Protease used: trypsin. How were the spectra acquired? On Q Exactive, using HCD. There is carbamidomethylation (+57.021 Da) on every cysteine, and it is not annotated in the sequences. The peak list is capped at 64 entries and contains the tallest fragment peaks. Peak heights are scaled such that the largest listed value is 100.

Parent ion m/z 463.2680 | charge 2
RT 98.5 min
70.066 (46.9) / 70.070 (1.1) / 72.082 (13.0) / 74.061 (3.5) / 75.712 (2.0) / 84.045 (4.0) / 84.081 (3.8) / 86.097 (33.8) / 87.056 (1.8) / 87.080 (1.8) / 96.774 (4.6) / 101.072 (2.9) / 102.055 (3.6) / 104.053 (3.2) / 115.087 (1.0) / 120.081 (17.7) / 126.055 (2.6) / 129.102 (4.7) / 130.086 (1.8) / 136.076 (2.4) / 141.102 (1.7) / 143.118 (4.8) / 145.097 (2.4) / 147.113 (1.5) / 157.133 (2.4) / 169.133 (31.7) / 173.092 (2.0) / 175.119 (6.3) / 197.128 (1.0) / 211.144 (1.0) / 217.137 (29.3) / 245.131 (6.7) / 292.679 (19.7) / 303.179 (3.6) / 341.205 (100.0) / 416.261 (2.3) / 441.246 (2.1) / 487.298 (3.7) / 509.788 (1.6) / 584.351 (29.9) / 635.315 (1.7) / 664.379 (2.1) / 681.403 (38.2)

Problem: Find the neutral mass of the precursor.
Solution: The m/z less the proton mass (1.00728), all multiplied by 2, is 924.521 Da.

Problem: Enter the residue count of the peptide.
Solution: 8 residues.

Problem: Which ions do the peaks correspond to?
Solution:
y1	175.119
y3	416.261
y4	487.298
y5	584.351
y5++	292.679
y6	681.403
y6++	341.205
b2	245.131
y6-NH3	664.379
a2	217.137
P immonium	70.066
Q-NH3 immonium	84.045
L/I immonium	86.097
Q immonium	101.072
M immonium	104.053

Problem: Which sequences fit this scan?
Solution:
1) LMPPAQLR, probability 98%